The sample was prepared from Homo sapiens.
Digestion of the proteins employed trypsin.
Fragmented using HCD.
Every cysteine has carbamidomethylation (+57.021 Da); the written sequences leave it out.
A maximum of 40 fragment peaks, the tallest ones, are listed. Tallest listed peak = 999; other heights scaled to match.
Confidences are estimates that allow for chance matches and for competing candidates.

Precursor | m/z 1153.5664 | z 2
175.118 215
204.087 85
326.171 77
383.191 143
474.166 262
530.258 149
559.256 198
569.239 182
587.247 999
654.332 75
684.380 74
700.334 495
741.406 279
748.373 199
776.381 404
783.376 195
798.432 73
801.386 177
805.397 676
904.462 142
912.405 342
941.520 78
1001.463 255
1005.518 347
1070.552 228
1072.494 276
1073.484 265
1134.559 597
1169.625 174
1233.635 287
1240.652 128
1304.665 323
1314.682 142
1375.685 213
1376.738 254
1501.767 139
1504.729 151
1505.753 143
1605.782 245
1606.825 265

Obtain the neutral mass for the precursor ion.
The expression (m/z − 1.00728) × 2 evaluates to 2305.118 Da.

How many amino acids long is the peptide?
Residue count: 21.

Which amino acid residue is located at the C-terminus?
R, arginine.

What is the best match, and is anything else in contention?
CLSNLLTEAAVETVGGQM(ox)QLR
Estimated probability: 90%

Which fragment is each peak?
175.118 → y1
684.380 → y6-CH4SO
748.373 → y6
805.397 → y7
904.462 → y8
941.520 → y9-CH4SO
1005.518 → y9
1070.552 → y10-CH4SO
1134.559 → y10
1169.625 → y11-CH4SO
1233.635 → y11
1304.665 → y12
1375.685 → y13
1501.767 → b14
1504.729 → y14
1605.782 → y15

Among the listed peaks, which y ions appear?
y1, y6, y7, y8, y9, y10, y11, y12, y13, y14 and y15.